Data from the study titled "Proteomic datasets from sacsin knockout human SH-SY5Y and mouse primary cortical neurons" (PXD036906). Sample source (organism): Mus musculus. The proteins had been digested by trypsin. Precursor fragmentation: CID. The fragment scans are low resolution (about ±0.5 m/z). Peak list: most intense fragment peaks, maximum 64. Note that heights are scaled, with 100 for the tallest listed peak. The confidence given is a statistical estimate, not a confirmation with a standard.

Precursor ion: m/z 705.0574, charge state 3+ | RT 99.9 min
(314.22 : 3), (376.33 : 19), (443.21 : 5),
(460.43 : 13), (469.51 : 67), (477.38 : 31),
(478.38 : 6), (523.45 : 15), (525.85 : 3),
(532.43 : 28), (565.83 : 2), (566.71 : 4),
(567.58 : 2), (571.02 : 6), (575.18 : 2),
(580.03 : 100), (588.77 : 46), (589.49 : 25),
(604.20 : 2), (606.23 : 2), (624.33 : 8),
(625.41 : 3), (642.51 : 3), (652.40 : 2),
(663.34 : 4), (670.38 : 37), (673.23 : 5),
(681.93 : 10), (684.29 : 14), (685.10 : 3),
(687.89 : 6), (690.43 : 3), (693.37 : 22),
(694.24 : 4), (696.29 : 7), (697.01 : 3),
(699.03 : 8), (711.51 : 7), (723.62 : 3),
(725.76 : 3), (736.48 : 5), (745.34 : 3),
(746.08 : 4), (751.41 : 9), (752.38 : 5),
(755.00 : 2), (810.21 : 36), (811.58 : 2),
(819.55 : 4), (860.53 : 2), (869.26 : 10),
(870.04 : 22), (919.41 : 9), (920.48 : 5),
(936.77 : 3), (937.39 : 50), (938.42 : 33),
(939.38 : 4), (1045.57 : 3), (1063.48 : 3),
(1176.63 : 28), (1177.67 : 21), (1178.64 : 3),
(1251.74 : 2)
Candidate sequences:
#1 (tmt)-ASVTYPNTLPESFTK(tmt) [0.99]
Modifications: a TMT 6/10/11-plex tag on the N-terminus and a TMT 6/10/11-plex tag on K15
Elemental formula: C91[13C]8H155N19[15N]2O29
Calculated monoisotopic mass: 2112.1509 Da
Precursor mass error: -0.2 ppm
Bonds covered: 7 of 14
Source protein: Negative elongation factor B (Nelfb, Q8C4Y3)
Species: Mus musculus
Observed mass: 2112.150 Da
Stretches of unproven order: A1-Y5, P6-T8, P10-E11
Assignments:
y(1): 376.33
y(2)-NH3 or y(6)-H2O++: 460.43
y(6)++: 469.51
y(2): 477.38
y(2) isotope: 478.38
b(8)-H2O++: 523.45
y(7)++: 525.85
b(8)++: 532.43
b(9)-H2O++: 580.03
b(9)++: 588.77
y(3): 624.33
y(3) isotope: 625.41
y(10)++: 681.93
p-H2O+++: 699.03
y(4): 711.51
b(5): 751.41
b(5) isotope: 752.38
b(13)-H2O++: 810.21
b(14)++: 869.26
y(6)-H2O: 919.41
y(6): 937.39
y(6) isotope: 938.42
b(8)-H2O: 1045.57
b(8): 1063.48
b(9): 1176.63
b(9) isotope: 1177.67